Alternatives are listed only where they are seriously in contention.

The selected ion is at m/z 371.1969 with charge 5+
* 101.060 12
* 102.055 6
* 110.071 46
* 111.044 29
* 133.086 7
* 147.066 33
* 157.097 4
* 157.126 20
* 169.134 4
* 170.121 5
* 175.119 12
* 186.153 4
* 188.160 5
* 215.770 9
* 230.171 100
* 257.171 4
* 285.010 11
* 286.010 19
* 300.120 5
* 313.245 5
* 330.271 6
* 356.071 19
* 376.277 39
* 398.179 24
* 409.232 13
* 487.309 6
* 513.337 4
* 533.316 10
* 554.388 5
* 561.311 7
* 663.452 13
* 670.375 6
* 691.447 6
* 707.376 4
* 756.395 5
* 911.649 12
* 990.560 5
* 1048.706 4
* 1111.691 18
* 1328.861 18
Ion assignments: 230.171 [whole tag] | 110.071 [imm H] | 376.277 [y(1)] | 533.316 [a(3)] | 561.311 [b(3)] | 513.337 [y(2)] | 257.171 [y(2)++]
Assignment: [TMT6plex]-HGHHGPGAQC[Carbamidomethyl]AHK[TMT6plex]
Reliability: 0.90
Elemental formula: C73[13C]8H124N26[15N]2O20S
Intensity explained: 37%
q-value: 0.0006
From protein: Dolichyl-diphosphooligosaccharide--protein glycosyltransferase subunit STT3B (STT3B, Q8TCJ2)
Location: 31-43
Neutral mass: 1850.948 Da
Order not fixed by the main ion series: H1-H3, H4-A11

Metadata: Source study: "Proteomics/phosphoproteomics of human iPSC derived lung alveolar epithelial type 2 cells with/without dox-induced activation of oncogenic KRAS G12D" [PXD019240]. The sample is from Homo sapiens. Conditions of this sample: strain: iPSC line with NKX2-1 GFP and SFTPC tdTomato reporters; material: iPSC-derived alveolar epithelial type 2 cells; genotype: doxycycline-inducible KRAS G12D in AAVS1; extract: whole proteome; tmt mix: doxycycline vs vehicle. The proteins underwent trypsin digestion. The instrument used was Q Exactive HF-X. Note that fragments of known charge are reported as if singly charged.